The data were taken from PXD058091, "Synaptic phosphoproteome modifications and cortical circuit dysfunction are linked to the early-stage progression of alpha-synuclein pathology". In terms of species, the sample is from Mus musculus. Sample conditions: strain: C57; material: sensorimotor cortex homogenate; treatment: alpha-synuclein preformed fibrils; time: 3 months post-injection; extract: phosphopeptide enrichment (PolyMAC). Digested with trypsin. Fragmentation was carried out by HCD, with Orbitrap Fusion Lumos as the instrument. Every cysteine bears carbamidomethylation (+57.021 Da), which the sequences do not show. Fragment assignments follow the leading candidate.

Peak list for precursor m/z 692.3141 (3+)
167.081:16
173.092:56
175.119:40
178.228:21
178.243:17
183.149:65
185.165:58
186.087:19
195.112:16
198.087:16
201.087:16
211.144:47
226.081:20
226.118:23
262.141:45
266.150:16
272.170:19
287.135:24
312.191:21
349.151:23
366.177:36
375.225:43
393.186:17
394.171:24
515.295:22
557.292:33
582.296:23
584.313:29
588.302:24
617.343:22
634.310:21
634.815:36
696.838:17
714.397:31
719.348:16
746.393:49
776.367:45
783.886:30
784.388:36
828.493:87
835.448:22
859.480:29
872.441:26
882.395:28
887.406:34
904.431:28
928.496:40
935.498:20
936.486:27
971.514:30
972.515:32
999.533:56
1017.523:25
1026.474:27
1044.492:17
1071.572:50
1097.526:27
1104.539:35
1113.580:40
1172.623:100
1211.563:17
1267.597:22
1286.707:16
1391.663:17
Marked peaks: 582.30 [y6] | 719.35 [y7 +H] | 776.37 [y8 +G] | 904.43 [y9 +Q] | 1017.52 [y10 +L] | 1104.54 [y11 +S] | 1267.60 [y12 +Y] | 634.31 [y12^2+] | 783.89 [y15^2+ +GEI] | 887.41 [y9-NH3] | 226.08 [b2-NH3] | 784.39 [y15^2+ isotope]
Interpretation: QNS[Phospho]VGEIYSLQGHGFGSSK (confidence 90%)
Monoisotopic mass: 2073.9157 Da
Precursor error: +2.3 ppm
Precursor neutral mass: 2073.920 Da
Residues the ladder does not order: Q1-V4, G5-I7, G14-K19